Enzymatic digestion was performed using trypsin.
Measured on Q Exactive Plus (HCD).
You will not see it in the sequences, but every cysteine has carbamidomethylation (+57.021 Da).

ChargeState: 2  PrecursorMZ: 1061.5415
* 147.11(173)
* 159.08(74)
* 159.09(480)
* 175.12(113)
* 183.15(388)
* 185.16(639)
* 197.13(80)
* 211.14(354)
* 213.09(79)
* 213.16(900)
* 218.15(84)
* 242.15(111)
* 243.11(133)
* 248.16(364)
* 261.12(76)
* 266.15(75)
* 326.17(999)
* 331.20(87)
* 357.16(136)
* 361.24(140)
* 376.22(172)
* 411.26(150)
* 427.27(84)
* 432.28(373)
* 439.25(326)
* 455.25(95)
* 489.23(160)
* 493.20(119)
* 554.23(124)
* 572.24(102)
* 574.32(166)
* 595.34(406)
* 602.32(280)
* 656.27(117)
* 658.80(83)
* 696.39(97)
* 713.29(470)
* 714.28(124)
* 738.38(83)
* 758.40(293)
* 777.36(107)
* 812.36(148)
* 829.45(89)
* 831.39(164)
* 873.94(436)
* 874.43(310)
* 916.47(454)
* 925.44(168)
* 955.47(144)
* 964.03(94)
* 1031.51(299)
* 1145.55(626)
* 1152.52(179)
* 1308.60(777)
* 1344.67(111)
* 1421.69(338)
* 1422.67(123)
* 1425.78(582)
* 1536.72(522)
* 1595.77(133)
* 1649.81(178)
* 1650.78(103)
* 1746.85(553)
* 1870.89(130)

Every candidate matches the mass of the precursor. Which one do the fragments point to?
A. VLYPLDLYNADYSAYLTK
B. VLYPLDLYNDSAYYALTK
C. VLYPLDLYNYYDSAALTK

The answer is B. Matching b and y ions: 15 for A, 19 for B and 15 for C.

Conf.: 0.99
Peaks accounted for:
y_1	147.11
y_2	248.16
y_3	361.24
y_4	432.28
y_5	595.34
y_6	758.40
y_7	829.45
y_8	916.47
y_9	1031.51
y_10	1145.55
y_11	1308.60
y_12	1421.69
y_13	1536.72
y_14	1649.81
y_15	1746.85
y_15(2+)	873.94
y_16(2+)	955.47
b_2	213.16
b_3	376.22
a_2	185.16
internal-PL-CO	183.15
internal-PL	211.14
internal-YP	261.12
internal-PLD	326.17
internal-PLDL	439.25
internal-YPLD	489.23
internal-PLDLY	602.32